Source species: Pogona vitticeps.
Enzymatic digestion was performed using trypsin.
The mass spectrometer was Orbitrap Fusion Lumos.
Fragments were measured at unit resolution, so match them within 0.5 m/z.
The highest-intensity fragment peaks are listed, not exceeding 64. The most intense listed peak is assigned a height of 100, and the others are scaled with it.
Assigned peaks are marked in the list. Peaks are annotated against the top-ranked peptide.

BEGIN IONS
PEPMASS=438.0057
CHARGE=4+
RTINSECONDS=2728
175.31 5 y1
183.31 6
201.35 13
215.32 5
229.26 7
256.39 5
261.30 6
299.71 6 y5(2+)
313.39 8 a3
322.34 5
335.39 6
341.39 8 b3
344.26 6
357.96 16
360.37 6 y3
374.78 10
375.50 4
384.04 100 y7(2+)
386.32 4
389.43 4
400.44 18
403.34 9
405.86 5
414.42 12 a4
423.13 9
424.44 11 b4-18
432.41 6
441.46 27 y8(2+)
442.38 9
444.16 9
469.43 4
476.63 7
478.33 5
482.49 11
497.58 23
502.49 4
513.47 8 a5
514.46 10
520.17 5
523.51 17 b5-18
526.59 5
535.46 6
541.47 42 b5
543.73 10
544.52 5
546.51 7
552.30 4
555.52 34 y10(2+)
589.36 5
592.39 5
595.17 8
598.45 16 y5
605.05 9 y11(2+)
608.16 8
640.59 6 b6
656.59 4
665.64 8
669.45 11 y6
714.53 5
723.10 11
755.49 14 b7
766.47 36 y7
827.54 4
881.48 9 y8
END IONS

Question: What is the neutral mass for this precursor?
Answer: 1747.994 Da, i.e. (m/z − 1.00728) × 4.

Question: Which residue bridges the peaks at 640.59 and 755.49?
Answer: The gap is 114.90, which matches aspartate (D), residue mass 115.03.

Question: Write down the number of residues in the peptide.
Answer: Its length is 16 residues.

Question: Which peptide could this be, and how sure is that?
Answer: KLVTVVDLDPATHGKR 99%

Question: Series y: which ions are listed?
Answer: y1, y3, y5, y6, y7, y8, y10 and y11.